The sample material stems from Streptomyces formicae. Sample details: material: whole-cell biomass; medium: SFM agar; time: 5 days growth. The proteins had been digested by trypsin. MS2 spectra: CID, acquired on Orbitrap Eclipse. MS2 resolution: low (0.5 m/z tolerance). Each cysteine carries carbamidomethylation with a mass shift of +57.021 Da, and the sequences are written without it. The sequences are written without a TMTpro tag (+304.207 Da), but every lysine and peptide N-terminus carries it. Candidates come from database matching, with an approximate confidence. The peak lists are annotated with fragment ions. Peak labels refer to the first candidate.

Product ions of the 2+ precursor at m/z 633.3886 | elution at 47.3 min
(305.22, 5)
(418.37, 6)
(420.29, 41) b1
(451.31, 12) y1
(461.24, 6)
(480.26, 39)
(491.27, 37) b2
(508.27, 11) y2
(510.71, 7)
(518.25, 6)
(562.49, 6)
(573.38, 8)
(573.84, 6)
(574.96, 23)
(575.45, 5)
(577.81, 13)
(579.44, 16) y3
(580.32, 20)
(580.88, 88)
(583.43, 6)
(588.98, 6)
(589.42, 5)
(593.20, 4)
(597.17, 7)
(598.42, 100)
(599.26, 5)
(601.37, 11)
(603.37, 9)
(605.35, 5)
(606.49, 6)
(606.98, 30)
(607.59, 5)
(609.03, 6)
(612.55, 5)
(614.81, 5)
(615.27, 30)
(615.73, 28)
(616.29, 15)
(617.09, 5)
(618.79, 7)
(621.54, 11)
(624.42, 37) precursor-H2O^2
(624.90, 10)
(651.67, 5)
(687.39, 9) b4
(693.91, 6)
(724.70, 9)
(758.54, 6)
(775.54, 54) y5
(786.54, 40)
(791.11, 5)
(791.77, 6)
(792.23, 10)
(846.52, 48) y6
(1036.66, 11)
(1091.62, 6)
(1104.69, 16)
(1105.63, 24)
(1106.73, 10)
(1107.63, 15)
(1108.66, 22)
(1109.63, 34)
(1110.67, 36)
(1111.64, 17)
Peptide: DAPVAGK 0.98
Mods: only the fixed ones
Calculated monoisotopic mass: 1264.7636 Da
Precursor error: -0.8 ppm
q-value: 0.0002